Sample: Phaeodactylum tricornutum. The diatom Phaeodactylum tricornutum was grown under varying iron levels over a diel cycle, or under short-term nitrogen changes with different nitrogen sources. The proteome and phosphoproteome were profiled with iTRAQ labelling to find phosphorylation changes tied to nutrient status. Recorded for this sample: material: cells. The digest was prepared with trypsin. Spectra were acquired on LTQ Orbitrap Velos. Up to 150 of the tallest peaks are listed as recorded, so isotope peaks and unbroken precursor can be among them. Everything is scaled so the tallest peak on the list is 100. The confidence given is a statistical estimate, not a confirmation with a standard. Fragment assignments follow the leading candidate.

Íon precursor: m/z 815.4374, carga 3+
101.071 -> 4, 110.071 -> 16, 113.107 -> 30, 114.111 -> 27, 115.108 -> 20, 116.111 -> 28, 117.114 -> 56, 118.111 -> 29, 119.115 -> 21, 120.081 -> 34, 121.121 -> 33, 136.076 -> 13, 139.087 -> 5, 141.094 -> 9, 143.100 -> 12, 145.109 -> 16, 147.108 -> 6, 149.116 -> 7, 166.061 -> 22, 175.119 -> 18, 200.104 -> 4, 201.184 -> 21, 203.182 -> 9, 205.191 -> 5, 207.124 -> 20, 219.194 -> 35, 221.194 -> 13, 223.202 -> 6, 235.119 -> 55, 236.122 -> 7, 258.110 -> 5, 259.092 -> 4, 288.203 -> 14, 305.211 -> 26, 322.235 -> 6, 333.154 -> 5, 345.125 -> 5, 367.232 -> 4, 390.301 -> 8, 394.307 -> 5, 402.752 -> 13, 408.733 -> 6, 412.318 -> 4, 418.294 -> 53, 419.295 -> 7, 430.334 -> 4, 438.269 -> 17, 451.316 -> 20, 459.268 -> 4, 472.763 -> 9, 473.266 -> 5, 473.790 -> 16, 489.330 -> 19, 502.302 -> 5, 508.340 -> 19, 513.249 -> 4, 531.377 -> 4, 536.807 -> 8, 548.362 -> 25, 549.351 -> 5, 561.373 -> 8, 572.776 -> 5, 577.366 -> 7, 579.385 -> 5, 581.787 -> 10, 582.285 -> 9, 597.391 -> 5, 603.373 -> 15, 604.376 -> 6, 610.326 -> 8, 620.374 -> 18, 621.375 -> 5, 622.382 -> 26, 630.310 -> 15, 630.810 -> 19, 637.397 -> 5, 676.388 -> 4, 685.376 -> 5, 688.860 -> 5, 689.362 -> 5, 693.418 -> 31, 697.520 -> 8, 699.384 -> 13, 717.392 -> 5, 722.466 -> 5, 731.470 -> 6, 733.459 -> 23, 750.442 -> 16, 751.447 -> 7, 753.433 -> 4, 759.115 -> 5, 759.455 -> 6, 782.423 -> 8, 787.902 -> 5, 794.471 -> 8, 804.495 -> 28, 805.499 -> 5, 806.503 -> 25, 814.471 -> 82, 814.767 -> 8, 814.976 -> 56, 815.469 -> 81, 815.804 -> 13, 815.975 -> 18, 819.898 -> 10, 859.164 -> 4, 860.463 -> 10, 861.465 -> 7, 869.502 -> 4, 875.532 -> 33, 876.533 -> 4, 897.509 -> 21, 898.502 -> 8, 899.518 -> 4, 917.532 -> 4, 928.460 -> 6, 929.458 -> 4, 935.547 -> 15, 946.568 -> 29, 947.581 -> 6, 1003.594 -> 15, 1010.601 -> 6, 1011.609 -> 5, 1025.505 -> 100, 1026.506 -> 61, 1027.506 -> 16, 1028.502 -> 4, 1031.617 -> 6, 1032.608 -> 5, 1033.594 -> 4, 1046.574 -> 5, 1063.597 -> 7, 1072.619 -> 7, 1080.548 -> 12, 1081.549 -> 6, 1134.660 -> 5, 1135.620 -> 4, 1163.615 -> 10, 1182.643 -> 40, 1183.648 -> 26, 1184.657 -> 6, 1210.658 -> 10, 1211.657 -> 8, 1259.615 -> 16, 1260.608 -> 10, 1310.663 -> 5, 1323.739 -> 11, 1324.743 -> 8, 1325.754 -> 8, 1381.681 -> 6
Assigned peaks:
- 101.07: Q immonium
- 113.11: tag reporter
- 114.11: tag reporter
- 115.11: tag reporter
- 116.11: tag reporter
- 117.11: tag reporter
- 118.11: tag reporter
- 119.12: tag reporter
- 121.12: tag reporter
- 200.10: AAG internal
- 305.21: tag ion
- 390.30: a1
- 418.29: b1
- 419.30: b1 M+1
- 451.32: y1
- 459.27: y6-H2O^2
- 489.33: b2
- 508.34: y2
- 604.38: y3-H2O
- 620.37: b3
- 621.38: b3 M+1
- 622.38: y3
- 676.39: y4-NH3
- 693.42: y4
- 733.46: b4
- 804.50: b5
- 805.50: b5 M+1
- 806.50: y5
- 875.53: b6
- 876.53: b6 M+1
- 917.53: y6-H2O
- 935.55: y6
- 946.57: b7
- 1003.59: b8
- 1046.57: y7-NH3
- 1063.60: y7
- 1135.62: a9
- 1163.62: b9
- 1310.66: b10
- 1381.68: b11
Suggested sequence: (itraq8)-LAMLAAAGC(cam)M(ox)AQELANGK(itraq8) (99%)
Mods: an iTRAQ 8-plex tag on the N-terminus, carbamidomethylation on C9, oxidation on M10 and an iTRAQ 8-plex tag on K18
Formula: C89[13C]14H178N28[15N]2O31S3
Calculated monoisotopic mass: 2443.2847 Da
Mass error: +2.3 ppm
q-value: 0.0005
Source protein: Protein fucoxanthin chlorophyll a/c protein (Lhcx2, B7FR60)
Protein positions: 178-195
Observed mass: 2443.290 Da
Order not fixed by the main ion series: none